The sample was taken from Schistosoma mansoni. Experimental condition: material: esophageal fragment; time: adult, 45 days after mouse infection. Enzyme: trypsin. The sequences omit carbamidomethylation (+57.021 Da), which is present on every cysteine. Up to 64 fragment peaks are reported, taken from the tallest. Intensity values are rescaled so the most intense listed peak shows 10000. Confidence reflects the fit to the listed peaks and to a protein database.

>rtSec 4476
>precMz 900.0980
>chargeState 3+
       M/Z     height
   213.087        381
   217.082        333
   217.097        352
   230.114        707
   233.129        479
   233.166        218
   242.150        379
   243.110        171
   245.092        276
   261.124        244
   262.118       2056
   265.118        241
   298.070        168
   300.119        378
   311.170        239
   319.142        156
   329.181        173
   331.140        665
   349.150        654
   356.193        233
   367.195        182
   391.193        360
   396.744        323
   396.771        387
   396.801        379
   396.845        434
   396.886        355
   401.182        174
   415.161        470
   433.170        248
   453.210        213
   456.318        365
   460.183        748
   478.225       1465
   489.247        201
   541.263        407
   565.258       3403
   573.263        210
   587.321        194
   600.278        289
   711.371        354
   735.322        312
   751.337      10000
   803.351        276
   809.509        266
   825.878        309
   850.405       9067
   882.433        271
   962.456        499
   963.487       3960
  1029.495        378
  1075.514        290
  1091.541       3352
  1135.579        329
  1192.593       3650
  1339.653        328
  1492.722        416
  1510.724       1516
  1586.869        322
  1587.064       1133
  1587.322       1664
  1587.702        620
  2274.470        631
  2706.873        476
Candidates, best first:
1. FNSEPDSIQGIGNFTQIVWSSSER: 99%
Modifications: none; Theoretical neutral mass: 2697.2671 Da; Precursor error: +1.9 ppm; Measured neutral mass: 2697.272 Da; Order not shown by the fragments: F1-N2, E4-I11, G12-N13, S22-R24
What each peak is: 751.34 is y6 | 850.41 is y7 | 963.49 is y8 | 1192.59 is y10 | 565.26 is y5 | 1091.54 is y9 | 262.12 is b2 | 1510.72 is y13 | 478.23 is y4 | 460.18 is b4-H2O | 230.11 is TQ internal | 331.14 is b3-H2O | 349.15 is b3 | 1492.72 is y13-H2O | 541.26 is PDSIQ internal | 213.09 is PD internal | 242.15 is IQ internal | 300.12 is PDS internal | 391.19 is y3 | 217.08 is SE internal | 1339.65 is y11 | 245.09 is b2-NH3 | 311.17 is SIQ-H2O internal | 356.19 is QGIG internal | 329.18 is SIQ internal | 319.14 is GNF internal